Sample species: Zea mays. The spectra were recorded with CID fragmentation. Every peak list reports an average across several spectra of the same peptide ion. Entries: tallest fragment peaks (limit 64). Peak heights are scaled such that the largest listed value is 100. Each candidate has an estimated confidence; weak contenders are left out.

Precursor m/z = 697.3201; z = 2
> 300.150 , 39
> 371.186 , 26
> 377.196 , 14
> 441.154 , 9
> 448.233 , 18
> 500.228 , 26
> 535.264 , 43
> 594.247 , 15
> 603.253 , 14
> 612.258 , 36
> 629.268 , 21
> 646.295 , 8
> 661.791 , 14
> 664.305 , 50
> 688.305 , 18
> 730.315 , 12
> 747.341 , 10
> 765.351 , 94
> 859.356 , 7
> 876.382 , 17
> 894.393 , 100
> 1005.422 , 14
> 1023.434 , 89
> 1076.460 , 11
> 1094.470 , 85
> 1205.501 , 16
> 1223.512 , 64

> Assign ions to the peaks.
894.393 [y8] | 765.351 [y7] | 1023.434 [y9] | 1094.470 [y10] | 1223.512 [y11] | 664.305 [y6] | 535.264 [y5] | 300.150 [b3] | 612.258 [y11++] | 500.228 [b5] | 371.186 [b4] | 629.268 [b6] | 688.305 [prec-H2O++] | 448.233 [y4] | 876.382 [y8-H2O] | 1205.501 [y11-H2O] | 1005.422 [y9-H2O] | 377.196 [y3] | 603.253 [y11-H2O++] | 661.791 [y12++] | 730.315 [b7] | 1076.460 [y10-H2O] | 747.341 [y7-H2O] | 646.295 [y6-H2O] | 859.356 [b8]

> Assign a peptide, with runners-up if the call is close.
1. AVEAEETESAETK | 99%

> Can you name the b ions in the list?
b3, b4, b5, b6, b7 and b8.

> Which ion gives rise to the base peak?
m/z 894.393, ion y8, the last 8 residues (ETESAETK), charge 1+.

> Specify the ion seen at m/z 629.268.
Assignment for m/z 629.268: b6, i.e. the first 6 residues (AVEAEE), charge 1+.